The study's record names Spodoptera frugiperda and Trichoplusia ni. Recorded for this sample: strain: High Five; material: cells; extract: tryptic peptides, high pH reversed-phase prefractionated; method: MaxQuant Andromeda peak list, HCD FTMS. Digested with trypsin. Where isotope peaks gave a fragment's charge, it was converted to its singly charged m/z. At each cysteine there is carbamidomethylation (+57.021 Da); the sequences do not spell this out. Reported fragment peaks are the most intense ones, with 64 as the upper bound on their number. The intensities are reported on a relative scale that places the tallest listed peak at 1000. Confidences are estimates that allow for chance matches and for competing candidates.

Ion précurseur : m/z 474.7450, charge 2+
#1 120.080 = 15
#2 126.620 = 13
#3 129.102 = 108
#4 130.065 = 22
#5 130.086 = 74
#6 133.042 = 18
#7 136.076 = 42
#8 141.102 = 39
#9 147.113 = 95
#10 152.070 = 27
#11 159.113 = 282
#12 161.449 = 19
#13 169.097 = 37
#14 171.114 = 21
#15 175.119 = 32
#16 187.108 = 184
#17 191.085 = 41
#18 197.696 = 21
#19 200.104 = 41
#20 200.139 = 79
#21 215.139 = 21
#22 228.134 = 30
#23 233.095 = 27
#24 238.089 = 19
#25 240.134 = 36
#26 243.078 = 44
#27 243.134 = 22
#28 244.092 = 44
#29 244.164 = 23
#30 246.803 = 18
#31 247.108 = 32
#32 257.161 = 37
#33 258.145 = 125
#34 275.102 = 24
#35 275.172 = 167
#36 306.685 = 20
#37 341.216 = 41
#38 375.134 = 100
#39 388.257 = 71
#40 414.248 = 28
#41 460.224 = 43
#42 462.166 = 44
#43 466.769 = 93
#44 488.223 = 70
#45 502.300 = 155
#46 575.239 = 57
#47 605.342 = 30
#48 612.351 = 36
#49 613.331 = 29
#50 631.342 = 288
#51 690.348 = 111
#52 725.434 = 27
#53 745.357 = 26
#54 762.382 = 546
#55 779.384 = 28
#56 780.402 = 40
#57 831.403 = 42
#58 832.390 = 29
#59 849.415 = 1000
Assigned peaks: y1 = 147.113 | y2 = 275.172 | y3 = 388.257 | y4 = 502.300 | y5 = 631.342 | y6 = 762.382 | y7 = 849.415 | b2 = 187.108 | y1-H2O = 129.102 | y1-NH3 = 130.086 | y2-H2O = 257.161 | y2-NH3 = 258.145 | y5-H2O = 613.331 | y6-NH3 = 745.357 | y7-H2O = 831.403 | y7-NH3 = 832.390 | b2-H2O = 169.097 | a2 = 159.113 | internal NL-CO = 200.139 | internal NL = 228.134 | internal EN = 244.092 | internal MEN = 375.134 | internal SMEN = 462.166
Potential peptides:
* VSMENLQK (high)
Mods: none
Monoisotopic mass: 947.4746 Da
Precursor error: +0.9 ppm
Bonds covered: 7 of 7
Measured neutral mass: 947.475 Da
Residues whose order the peaks leave open: none